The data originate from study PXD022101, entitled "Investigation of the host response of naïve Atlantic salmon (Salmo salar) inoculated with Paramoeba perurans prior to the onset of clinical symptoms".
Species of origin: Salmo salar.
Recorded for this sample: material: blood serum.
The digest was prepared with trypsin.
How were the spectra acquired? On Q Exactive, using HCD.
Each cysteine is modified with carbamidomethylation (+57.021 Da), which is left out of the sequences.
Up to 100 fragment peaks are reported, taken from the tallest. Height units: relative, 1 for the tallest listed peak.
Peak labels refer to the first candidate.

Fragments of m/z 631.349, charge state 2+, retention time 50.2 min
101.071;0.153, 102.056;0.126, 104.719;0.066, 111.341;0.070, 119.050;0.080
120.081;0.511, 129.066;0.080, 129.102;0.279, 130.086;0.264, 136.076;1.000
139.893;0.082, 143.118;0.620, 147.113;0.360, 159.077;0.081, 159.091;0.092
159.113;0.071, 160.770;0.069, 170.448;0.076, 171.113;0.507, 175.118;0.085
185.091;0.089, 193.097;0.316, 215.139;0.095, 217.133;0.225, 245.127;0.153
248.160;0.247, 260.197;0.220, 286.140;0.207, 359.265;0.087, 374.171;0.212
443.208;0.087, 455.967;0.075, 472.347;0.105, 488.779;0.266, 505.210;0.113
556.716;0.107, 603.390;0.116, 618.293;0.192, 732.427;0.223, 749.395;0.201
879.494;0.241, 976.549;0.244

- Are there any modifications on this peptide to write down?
  No, there is none to report.

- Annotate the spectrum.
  [(147.113, "y1"), (260.197, "y2"), (359.265, "y3"), (472.347, "y4"), (603.390, "y5"), (732.427, "y6"), (879.494, "y7"), (976.549, "y8"), (488.779, "y8++"), (171.113, "b2"), (286.140, "b3"), (129.102, "y1-H2O"), (130.086, "y1-NH3"), (143.118, "a2"), (217.133, "int PF-CO"), (245.127, "int PF"), (374.171, "int PFE"), (505.210, "int PFEM"), (618.293, "int PFEMI"), (102.056, "Imm-E"), (120.081, "Imm-F")]

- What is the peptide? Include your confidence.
  VADPFEMIVLK
Est. probability: 99%